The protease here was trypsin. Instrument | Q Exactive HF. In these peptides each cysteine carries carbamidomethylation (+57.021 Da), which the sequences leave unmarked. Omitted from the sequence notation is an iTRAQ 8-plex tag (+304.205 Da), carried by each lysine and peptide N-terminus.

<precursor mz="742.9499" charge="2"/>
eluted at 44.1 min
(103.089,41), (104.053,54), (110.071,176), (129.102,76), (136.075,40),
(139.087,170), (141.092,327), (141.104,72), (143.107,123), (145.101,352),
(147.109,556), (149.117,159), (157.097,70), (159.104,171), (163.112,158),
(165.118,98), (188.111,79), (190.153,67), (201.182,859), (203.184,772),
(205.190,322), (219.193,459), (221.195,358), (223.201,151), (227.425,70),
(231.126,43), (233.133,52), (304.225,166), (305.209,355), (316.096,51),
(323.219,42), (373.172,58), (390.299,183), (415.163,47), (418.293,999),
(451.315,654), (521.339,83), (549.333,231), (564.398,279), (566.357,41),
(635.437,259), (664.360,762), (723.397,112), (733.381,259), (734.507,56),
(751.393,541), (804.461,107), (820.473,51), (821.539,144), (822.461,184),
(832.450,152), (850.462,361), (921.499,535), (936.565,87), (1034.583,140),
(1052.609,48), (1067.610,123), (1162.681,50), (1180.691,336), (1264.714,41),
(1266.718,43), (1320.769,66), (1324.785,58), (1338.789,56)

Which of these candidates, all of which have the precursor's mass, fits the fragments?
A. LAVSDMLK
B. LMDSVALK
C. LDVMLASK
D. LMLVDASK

Selected: B, LMDSVALK.

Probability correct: 99%
Annotated peaks:
immonium M: 104.053
whole tag: 305.209
internal DSVA: 373.172
a1: 390.299
b1: 418.293
y1: 451.315
a2: 521.339
b2: 549.333
y2: 564.398
y3: 635.437
b3: 664.360
a4: 723.397
b4-H2O: 733.381
y4: 734.507
b4: 751.393
y5: 821.539
b5-H2O: 832.450
b5: 850.462
b6: 921.499
y6: 936.565
b7: 1034.583
y7: 1067.610